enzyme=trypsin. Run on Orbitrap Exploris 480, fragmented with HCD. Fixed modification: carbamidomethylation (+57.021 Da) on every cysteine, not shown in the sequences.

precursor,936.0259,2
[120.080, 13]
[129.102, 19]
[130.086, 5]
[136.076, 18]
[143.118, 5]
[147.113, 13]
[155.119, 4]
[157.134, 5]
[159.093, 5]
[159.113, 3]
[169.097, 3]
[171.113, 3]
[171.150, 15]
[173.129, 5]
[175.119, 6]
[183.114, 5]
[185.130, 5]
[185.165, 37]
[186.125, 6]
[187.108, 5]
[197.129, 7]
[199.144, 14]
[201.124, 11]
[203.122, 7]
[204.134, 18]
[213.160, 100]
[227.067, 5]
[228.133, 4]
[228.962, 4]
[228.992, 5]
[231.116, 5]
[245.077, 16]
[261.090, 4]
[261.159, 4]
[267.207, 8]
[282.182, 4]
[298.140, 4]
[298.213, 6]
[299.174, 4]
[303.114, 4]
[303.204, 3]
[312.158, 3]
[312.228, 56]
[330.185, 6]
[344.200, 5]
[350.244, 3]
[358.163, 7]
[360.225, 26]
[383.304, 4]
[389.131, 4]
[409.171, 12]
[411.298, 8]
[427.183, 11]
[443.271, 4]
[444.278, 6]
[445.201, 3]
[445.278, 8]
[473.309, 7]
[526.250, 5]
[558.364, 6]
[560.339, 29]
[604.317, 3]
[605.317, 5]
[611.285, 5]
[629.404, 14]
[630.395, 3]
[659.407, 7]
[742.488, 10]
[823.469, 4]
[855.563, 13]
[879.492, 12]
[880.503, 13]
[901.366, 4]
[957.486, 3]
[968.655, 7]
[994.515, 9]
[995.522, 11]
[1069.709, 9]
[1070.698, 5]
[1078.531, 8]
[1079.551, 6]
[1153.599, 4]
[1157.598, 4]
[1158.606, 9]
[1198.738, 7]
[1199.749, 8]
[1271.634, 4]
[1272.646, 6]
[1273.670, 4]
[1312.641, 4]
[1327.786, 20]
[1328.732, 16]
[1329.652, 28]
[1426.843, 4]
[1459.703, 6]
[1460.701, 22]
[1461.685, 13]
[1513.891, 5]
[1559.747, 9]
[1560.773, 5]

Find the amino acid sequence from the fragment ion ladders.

The neutral mass is 1870.037 Da for the 2+ precursor at m/z 936.0259.

Reading from the C-terminal end, the y series starts at water plus a proton (19.018):
y1 147.113: +128.095 = K
y 445.278: +298.165 = residues left unassigned
y 558.364: +113.086 = L/I
y 629.404: +71.040 = A
y 742.488: +113.084 = L/I
y 855.563: +113.075 = L/I
y 968.655: +113.092 = L/I
y 1069.709: +101.054 = T
y 1198.738: +129.029 = E
y 1327.786: +129.048 = E
y 1426.843: +99.057 = V
y 1513.891: +87.048 = S
Last y ion to whole peptide (MH+): 357.15 = residues left unassigned

Here is the b series, read from the N-terminus and starting from a proton (1.007):
b2 245.077: +244.070 = a gap consistent with D + E, or M(+15.99) + P
b3 358.163: +113.086 = L/I
b4 445.201: +87.038 = S

These steps get as far as [244.070 Da]LSVEETLLLAL[298.165 Da]K, leaving the gaps open. Any L could be I.

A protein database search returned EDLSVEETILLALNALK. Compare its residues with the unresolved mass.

- ED: calculated 244.070, observed 244.070
- NAL: calculated 298.164, observed 298.165
Its calculated mass is 1870.030 Da, and the precursor gives 1870.037.

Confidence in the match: 0.99
Fragment ions: 129.102 y1-18; 130.086 y1-17; 147.113 y1; 227.067 b2-18; 245.077 b2; 358.163 b3; 427.183 b4-18; 445.201 b4; 445.278 y4; 526.250 b5-18; 558.364 y5; 629.404 y6; 742.488 y7; 855.563 y8; 968.655 y9; 1069.709 y10; 1198.738 y11; 1199.749 y11 iso1; 1327.786 y12; 1426.843 y13; 1513.891 y14
Probable second peptide in the scan: VLVVMGNYDGYVSIGVGK/2 at m/z 935.50, with 204.134 y2; 213.160 b2; 303.204 y3; 312.228 b3; 360.225 y4; 411.298 b4; 473.309 y5; 560.339 y6; 659.407 y7; 879.492 y9; 1271.634 y12; 1459.703 y14